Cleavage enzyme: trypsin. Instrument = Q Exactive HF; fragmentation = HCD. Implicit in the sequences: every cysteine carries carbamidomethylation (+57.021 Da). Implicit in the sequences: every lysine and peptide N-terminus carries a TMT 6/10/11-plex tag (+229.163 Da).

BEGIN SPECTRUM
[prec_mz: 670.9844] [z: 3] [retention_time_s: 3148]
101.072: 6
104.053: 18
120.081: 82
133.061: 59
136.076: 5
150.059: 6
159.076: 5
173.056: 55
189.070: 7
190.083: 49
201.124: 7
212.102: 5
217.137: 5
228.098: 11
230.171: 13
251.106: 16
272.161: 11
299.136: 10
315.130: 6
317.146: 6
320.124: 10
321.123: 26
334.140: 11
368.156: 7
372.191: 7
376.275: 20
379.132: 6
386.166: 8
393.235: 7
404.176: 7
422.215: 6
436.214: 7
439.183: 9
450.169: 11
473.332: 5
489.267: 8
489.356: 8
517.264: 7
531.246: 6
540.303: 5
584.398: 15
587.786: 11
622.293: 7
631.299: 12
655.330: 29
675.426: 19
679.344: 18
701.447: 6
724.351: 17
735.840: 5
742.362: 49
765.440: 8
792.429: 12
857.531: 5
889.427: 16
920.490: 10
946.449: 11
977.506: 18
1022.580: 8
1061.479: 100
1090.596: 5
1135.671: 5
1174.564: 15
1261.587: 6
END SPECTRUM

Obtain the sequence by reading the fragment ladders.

Precursor record: m/z 670.9844 | charge 3+ | neutral mass 2009.931 Da.

Take water plus a proton (19.018) as the start and read the y series from the C-terminus:
y1 133.061: +114.043 = N
y2 190.083: +57.022 = G
y3 321.123: +131.040 = M
Last y ion to whole peptide (MH+): 1689.82 = an open gap

Here is the b series, read from the N-terminus and starting from a proton (1.007):
b1 393.235: +392.228 = Y with the terminal +229.16
b2 540.303: +147.068 = F
b3 655.330: +115.027 = D
b4 742.362: +87.032 = S
b5 889.427: +147.065 = F
b6 946.449: +57.022 = G
b7 1061.479: +115.030 = D
b8 1174.564: +113.085 = L/I
b9 1261.587: +87.023 = S

b 1261.587 plus y 321.123 differs from the neutral mass plus two protons by 429.24 = an open gap

Result: YFDSFGDLS[gap 429.24]MGN, incomplete where a mass is shown. L stands for leucine or isoleucine, which have the same mass.

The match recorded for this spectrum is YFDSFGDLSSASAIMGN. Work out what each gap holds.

Gap 429.24 -> SASAI (429.222)
Whole peptide: calculated 2009.924 Da, measured 2009.931.

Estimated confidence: 99%
Annotated peaks: 1061.479 (b7) | 120.081 (imm. F) | 133.061 (y1) | 173.056 (y2-NH3) | 190.083 (y2) | 742.362 (b4) | 655.330 (b3) | 321.123 (y3) | 104.053 (imm. M) | 724.351 (b4-H2O) | 889.427 (b5) | 1174.564 (b8) | 230.171 (tag ion) | 946.449 (b6) | 272.161 (int. SAI) | 320.124 (int. FGD) | 189.070 (int. MG) | 201.124 (int. LS) | 393.235 (b1) | 317.146 (int. SASA) | 1261.587 (b9) | 540.303 (b2) | 159.076 (int. SA) | 136.076 (imm. Y)